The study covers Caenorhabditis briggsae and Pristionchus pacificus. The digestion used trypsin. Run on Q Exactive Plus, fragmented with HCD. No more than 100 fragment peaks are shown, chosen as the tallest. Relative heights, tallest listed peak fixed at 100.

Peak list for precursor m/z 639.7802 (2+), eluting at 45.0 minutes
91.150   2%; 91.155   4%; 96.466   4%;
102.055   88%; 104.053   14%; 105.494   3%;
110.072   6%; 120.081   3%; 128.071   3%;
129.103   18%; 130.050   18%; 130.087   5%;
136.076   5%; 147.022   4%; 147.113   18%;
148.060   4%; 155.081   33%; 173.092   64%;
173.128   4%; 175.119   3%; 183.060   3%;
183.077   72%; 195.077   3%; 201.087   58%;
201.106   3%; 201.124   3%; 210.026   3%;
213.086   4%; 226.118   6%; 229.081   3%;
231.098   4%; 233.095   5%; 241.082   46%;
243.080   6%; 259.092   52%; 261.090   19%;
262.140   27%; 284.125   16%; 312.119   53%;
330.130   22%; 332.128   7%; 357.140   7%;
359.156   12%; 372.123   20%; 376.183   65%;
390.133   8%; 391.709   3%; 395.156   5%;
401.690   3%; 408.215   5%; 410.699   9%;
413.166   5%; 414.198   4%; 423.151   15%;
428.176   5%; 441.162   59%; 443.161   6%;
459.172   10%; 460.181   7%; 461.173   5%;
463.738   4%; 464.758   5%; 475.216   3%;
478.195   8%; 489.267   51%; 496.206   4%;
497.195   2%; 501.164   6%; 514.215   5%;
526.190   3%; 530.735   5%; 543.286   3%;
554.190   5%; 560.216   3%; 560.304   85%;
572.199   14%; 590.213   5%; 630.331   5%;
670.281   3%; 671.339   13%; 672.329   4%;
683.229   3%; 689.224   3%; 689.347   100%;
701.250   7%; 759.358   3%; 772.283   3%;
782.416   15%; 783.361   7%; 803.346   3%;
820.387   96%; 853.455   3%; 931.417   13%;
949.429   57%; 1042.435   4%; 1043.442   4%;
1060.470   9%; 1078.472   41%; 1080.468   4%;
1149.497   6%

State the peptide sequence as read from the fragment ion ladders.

The precursor is at m/z 639.7802, its charge is 2+, and its neutral mass is 1277.546 Da.

y ladder, starting at 19.018 for water plus a proton, read from the C-terminus:
y1 147.113: +128.095 = K
y2 262.140: +115.027 = D
y3 376.183: +114.043 = N
y4 489.267: +113.084 = L/I
y5 560.304: +71.037 = A
y6 689.347: +129.043 = E
y7 820.387: +131.040 = M
y8 949.429: +129.042 = E
y9 1078.472: +129.043 = E
Last y ion to MH+: 200.08 = possibly A + E

In the b series, reading runs from the N-terminus and begins at a proton (1.007):
b2 201.087: +200.080 = possibly A + E
b3 330.130: +129.043 = E
b4 459.172: +129.042 = E
b5 590.213: +131.041 = M

These singly charged ions give only part of the sequence: <gap 200.080>EEMEALNDK. Read L as L or I.

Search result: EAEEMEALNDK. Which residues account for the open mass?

200.080: EA, 200.080 by calculation
The peptide's calculated mass is 1277.545 Da.

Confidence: confident, 99%
Interpreted peaks:
| m/z | ion |
|---|---|
| 147.113 | y1 |
| 262.140 | y2 |
| 376.183 | y3 |
| 489.267 | y4 |
| 560.304 | y5 |
| 689.347 | y6 |
| 820.387 | y7 |
| 410.699 | y7++ |
| 949.429 | y8 |
| 475.216 | y8++ |
| 1078.472 | y9 |
| 201.087 | b2 |
| 330.130 | b3 |
| 459.172 | b4 |
| 590.213 | b5 |
| 129.103 | y1-H2O |
| 130.087 | y1-NH3 |
| 359.156 | y3-NH3 |
| 671.339 | y6-H2O |
| 401.690 | y7-H2O++ |
| 931.417 | y8-H2O |
| 1060.470 | y9-H2O |
| 530.735 | y9-H2O++ |
| 183.077 | b2-H2O |
| 312.119 | b3-H2O |
| 441.162 | b4-H2O |
| 572.199 | b5-H2O |
| 701.250 | b6-H2O |
| 772.283 | b7-H2O |
| 102.055 | a1 |
| 173.092 | a2 |
| 231.098 | int EE-CO |
| 233.095 | int EM-CO |
| 241.082 | int EE-H2O |
| 243.080 | int EM-H2O |
| 259.092 | int EE |
| 261.090 | int EM |
| 332.128 | int MEA |
| 372.123 | int EEM-H2O |
| 390.133 | int EEM |
| 414.198 | int ALND |
| 461.173 | int AEEM |
| 104.053 | immonium M |